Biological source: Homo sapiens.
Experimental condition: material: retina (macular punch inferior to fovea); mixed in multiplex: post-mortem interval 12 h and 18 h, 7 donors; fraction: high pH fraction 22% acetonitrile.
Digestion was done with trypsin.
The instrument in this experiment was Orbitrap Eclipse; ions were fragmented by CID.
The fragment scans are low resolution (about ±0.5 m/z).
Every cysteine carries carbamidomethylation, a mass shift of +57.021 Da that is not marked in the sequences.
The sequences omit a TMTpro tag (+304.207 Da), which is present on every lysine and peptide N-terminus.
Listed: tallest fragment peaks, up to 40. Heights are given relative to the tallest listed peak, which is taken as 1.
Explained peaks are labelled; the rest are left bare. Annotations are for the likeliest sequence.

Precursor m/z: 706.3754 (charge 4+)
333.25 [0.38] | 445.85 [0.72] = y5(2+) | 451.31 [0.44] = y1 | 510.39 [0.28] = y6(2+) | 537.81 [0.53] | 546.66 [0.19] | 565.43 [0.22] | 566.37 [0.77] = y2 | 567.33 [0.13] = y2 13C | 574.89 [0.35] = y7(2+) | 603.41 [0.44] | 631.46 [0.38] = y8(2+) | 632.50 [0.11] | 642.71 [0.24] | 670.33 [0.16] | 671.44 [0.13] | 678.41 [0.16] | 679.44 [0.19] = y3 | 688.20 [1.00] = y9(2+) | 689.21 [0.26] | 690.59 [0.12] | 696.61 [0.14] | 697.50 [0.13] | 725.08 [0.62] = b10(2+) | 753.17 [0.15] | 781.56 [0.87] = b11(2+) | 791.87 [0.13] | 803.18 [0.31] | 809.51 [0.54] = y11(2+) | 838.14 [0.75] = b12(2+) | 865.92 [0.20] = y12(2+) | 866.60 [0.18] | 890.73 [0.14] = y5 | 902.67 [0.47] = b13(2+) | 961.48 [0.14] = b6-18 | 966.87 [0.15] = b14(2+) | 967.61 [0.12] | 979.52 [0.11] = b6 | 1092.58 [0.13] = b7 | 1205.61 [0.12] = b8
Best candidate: EDDLDSLINEILEEPNLDK (prob. 99%)
Formula: C110[13C]14H202N24[15N]4O45; Calculated monoisotopic mass: 2821.4730 Da; Mass error: -0.2 ppm; Share of listed intensity explained: 67%; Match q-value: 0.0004; Protein: Cilia- and flagella-associated protein 418 (CFAP418, Q96NL8); Species: Homo sapiens; Order not shown by the fragments: E1-S6, N9-E10, P15-N16